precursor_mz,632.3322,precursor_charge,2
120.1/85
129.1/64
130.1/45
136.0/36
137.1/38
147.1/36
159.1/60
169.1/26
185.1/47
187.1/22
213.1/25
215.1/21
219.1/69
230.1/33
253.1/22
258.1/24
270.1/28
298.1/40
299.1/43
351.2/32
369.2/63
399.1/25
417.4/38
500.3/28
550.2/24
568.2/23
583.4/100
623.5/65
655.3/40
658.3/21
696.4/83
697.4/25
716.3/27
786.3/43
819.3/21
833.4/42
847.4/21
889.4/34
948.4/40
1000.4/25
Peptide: ESVDHLTIPSR[Label:13C(6)15N(4)]
Conf.: 99%
Other possibilities: n/a
PTMs: a heavy SILAC label on R11
Chemical formula: C47[13C]6H88N12[15N]4O19
Precursor mass error: +0.3 ppm
Share of listed intensity explained: 37%
Bonds covered: 6 of 10
Protein match: Isoleucine--tRNA ligase, cytoplasmic (IARS1, P41252)
Residues: 501-511
Organism: Homo sapiens
Observed mass: 1262.650 Da
Peaks accounted for: 185.1 y1, 369.2 y3, 583.4 y5, 696.4 y6, 833.4 y7, 417.4 y7++, 948.4 y8, 568.2 b5, 298.1 b3-H2O, 550.2 b5-H2O, 623.5 p-H2O++, 697.4 y6 isotope

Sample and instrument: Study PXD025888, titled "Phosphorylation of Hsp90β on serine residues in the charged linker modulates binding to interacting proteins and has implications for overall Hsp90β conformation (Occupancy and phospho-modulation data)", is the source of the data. The sample material stems from Homo sapiens. Run on Orbitrap Fusion. Low-resolution MS/MS; allow 0.5 m/z on fragment masses.